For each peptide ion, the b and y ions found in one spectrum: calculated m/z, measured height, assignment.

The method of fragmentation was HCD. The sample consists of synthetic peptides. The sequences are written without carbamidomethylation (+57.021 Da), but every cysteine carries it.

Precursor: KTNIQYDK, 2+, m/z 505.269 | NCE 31
147.113	48	y1
230.150	5	b2
262.140	19	y2
344.193	5	b3
425.203	23	y3
457.277	9	b4
553.262	16	y4
585.336	6	b5
666.346	11	y5
748.399	4	b6
780.389	41	y6
863.426	29	b7
881.436	100	y7

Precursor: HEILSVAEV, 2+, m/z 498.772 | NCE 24
118.086	30	y1
247.129	17	y2
267.109	5	b2
290.658	1	b5^2
318.166	9	y3
340.192	11	b6^2
375.711	36	b7^2
380.193	6	b3
417.234	1	y4
440.232	8	b8^2
493.277	13	b4
504.266	1	y5
580.309	18	b5
679.377	64	b6
750.414	100	b7
879.457	62	b8

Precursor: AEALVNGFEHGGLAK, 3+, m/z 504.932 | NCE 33
147.113	36	y1
201.087	100	b2
218.150	8	y2
272.124	51	b3
356.193	6	y7^2
385.208	5	b4
445.277	16	y5
458.238	26	y9^2
515.259	64	y10^2
564.793	48	y11^2
582.336	24	y6
621.336	20	y12^2
656.854	18	y13^2
711.378	26	y7
858.447	9	y8
915.468	30	y9
1029.511	34	y10
1128.580	10	y11

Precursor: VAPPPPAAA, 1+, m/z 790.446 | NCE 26
268.166	1	b3
329.182	1	y4
365.218	1	b4
426.235	14	y5
462.271	1	b5
523.287	12	y6
559.324	1	b6
620.340	100	y7
630.361	1	b7
691.377	1	y8
701.398	1	b8

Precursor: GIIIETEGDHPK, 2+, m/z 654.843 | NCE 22
147.113	1	y1
171.113	15	b2
244.166	32	y2
284.197	79	b3
381.224	11	y3
397.281	24	b4
456.707	3	y8^2
496.251	4	y4
513.249	51	y9^2
526.324	14	b5
553.273	26	y5
569.791	100	y10^2
626.333	3	y11^2
627.371	6	b6
682.315	20	y6
756.414	5	b7
783.363	54	y7
813.435	1	b8
912.406	81	y8
928.462	4	b9
1025.490	66	y9
1065.521	21	b10
1138.574	14	y10
1162.574	1	b11

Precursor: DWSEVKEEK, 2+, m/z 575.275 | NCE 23
147.113	15	y1
276.155	43	y2
302.114	55	b2
389.146	9	b3
405.198	9	y3
424.722	21	y7^2
517.761	100	y8^2
518.188	6	b4
533.293	14	y4
617.257	9	b5
632.361	16	y5
761.404	19	y6
848.436	98	y7
874.394	31	b7
1003.437	12	b8

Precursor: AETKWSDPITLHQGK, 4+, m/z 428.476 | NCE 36
147.113	10	y1
201.087	32	b2
204.134	13	y2
235.130	9	y4^2
266.161	2	y7^3
291.672	4	y5^2
298.512	6	y8^3
302.135	1	b3
332.193	40	y3
342.195	8	y6^2
398.737	3	y7^2
447.264	21	y8^2
469.252	85	y4
503.256	6	b13^3
582.336	29	y5
616.309	2	b5
683.383	100	y6
703.341	1	b6
796.468	20	y7
818.368	6	b7
893.520	19	y8
1008.547	2	y9
1095.579	5	y10

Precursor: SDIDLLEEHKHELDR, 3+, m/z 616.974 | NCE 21
175.119	7	y1
203.066	27	b2
316.150	10	b3
335.169	9	y5^2
399.217	4	y6^2
403.230	3	y3
431.177	16	b4
467.746	6	y7^2
532.268	18	y8^2
532.273	18	y4
544.261	10	b5
596.789	27	y9^2
653.331	55	y10^2
657.345	5	b6
659.325	3	b11^2
669.331	4	y5
709.873	32	y11^2
767.386	100	y12^2
823.928	55	y13^2
837.902	9	b14^2
881.442	5	y14^2
1180.584	3	b10

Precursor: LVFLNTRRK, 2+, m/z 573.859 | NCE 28
147.113	99	y1
213.160	74	b2
303.214	26	y2
360.228	49	b3
467.783	29	y7^2
500.806	100	b8^2
517.317	17	y8^2
844.504	33	b7

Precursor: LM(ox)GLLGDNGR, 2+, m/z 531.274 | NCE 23
175.119	1	y1
232.140	2	y2
261.127	42	b2
316.162	2	y6^2
318.148	18	b3
346.183	9	y3
401.214	1	y8^2
431.232	36	b4
461.210	6	y4
474.732	26	y9^2
518.232	76	y5
544.316	20	b5
601.338	3	b6
631.316	64	y6
716.365	4	b7
744.400	7	y7
801.421	100	y8
830.408	1	b8
948.457	4	y9

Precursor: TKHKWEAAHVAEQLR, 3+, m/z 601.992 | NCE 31
175.119	50	y1
230.150	32	b2
367.209	7	b3
416.262	7	y3
426.738	40	y7^2
462.257	7	y8^2
476.754	7	b8^2
497.775	13	y9^2
545.283	56	b9^2
562.296	9	y10^2
594.817	24	b10^2
616.341	100	y5
655.336	48	y11^2
715.410	71	y6
719.383	59	y12^2
787.913	65	y13^2
852.469	14	y7
952.500	15	b8
994.543	7	y9
1123.585	12	y10
1309.665	10	y11

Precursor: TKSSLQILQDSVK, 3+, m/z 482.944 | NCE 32
147.113	19	y1
230.150	10	b2
246.181	6	y2
259.153	2	b5^2
317.182	3	b3
323.182	14	b6^2
333.213	19	y3
345.195	8	y6^2
404.214	13	b4
448.240	28	y4
517.298	25	b5
576.299	70	y5
609.340	4	y11^2
645.357	48	b6
689.383	100	y6
758.441	23	b7
802.467	56	y7
930.525	2	y8